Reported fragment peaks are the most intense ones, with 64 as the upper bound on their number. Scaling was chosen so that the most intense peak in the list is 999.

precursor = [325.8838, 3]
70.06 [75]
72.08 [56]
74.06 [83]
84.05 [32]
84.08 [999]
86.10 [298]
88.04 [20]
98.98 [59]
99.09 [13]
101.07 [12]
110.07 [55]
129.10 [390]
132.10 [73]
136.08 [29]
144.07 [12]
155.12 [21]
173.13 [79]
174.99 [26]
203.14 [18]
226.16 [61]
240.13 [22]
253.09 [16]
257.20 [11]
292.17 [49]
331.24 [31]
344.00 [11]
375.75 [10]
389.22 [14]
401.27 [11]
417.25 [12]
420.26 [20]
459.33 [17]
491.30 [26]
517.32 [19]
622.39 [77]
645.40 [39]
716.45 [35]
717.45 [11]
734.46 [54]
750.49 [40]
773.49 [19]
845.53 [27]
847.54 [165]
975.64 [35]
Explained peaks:
y1 +L	132.10
y2 +A	203.14
y3 +K	331.24
y4 +K	459.33
y5 +Y	622.39
y6 +K	750.49
y6++	375.75
y7 +P	847.54
b2 +KP	226.16
b4 +KY	517.32
b5 +K	645.40
b6 +K	773.49
parent	975.64
internal PKY	389.22
internal KYK	420.26
internal YKKA	491.30
internal PKYKKA	716.45
imm. P	70.06
imm. K-NH3	84.08
imm. L/I	86.10
imm. Y	136.08
Proposed sequence: KPKYKKAL, probability 0.99
Elemental formula: C47H82N12O10
Calculated mass: 974.6277 Da
Mass error: +1.9 ppm
Explained intensity: 66%
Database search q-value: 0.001
Species: Homo sapiens
Measured neutral mass: 974.630 Da
Residues the ladder does not order: none

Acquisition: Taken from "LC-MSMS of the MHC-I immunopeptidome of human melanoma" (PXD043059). Taxon: Homo sapiens. Recorded for this sample: extract: MHC class I immunoprecipitated peptides. The peptides were not produced by a protease digestion step. Run on orbitrap.